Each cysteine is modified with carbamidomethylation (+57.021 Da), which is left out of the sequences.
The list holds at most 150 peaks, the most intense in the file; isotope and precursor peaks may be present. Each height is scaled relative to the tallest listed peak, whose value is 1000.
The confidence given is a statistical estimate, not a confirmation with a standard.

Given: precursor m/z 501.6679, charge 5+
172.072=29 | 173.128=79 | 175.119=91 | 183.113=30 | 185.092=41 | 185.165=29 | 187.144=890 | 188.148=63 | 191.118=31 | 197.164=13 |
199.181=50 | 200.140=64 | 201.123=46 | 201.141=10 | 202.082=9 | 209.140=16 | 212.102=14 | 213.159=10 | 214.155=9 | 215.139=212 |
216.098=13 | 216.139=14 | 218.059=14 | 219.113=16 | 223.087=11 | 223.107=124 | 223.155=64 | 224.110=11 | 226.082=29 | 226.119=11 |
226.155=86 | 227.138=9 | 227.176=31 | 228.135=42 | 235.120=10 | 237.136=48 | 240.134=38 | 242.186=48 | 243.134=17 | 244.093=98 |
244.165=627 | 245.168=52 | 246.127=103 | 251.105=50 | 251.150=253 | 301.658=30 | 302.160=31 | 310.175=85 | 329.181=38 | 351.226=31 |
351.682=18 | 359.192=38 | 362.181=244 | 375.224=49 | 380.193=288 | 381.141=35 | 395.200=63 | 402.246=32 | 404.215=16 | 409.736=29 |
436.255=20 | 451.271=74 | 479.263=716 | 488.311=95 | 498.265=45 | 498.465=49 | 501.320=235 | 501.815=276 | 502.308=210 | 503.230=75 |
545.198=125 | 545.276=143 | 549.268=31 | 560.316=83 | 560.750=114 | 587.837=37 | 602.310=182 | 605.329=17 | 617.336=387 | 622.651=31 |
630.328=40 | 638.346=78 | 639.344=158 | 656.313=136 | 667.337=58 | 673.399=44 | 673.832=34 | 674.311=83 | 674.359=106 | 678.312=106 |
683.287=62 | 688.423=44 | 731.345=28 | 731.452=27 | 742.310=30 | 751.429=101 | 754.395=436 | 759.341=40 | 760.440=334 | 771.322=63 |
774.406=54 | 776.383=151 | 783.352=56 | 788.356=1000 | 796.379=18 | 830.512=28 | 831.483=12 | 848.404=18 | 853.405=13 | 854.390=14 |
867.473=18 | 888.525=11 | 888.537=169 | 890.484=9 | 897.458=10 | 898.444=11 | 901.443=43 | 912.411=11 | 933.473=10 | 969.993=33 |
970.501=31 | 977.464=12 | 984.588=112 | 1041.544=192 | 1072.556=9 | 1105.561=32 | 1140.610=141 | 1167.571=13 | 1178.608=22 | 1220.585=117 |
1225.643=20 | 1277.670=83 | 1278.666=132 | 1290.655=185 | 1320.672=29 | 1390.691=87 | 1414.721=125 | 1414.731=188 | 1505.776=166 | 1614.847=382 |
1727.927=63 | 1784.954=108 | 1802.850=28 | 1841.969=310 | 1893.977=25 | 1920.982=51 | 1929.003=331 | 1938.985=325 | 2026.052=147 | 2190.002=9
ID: HLEVPSGGISLHHVSSIHGSAINR 99%
Chemical formula: C108H174N36O33 | Mass error: -0.5 ppm | Bonds covered: 18 of 23 | Protein match: Phytanoyl-CoA dioxygenase (NEMVEDRAFT_v1g238707, A7RJA0) | Position in protein: 239-262 | Organism: Nematostella vectensis | Order not fixed by the main ion series: H1-L2, S10-L11, S20-A21, I22-N23
Labelled peaks: [(175.119, "y1"), (402.246, "y3"), (560.316, "y5"), (617.336, "y6"), (754.395, "y7"), (867.473, "y8"), (1041.544, "y10"), (1140.610, "y11"), (1277.670, "y12"), (639.344, "y12(2+)"), (1414.731, "y13"), (1614.847, "y15"), (1727.927, "y16"), (1784.954, "y17"), (1841.969, "y18"), (1929.003, "y19"), (2026.052, "y20"), (251.150, "b2"), (380.193, "b3"), (479.263, "b4"), (240.134, "b4(2+)"), (630.328, "y12-18(2+)"), (362.181, "b3-18"), (351.682, "b7-18(2+)"), (223.155, "a2"), (498.265, "precursor-17(5+)"), (202.082, "int. SGG"), (216.098, "int. GSA"), (228.135, "int. GGI"), (329.181, "int. GSAI"), (498.465, "precursor-17(5+)+i")]

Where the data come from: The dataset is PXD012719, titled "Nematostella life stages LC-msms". Taxon: Nematostella vectensis. Proteins were digested with trypsin. Acquisition instrument: Q Exactive. Note that fragments of known charge are reported as if singly charged.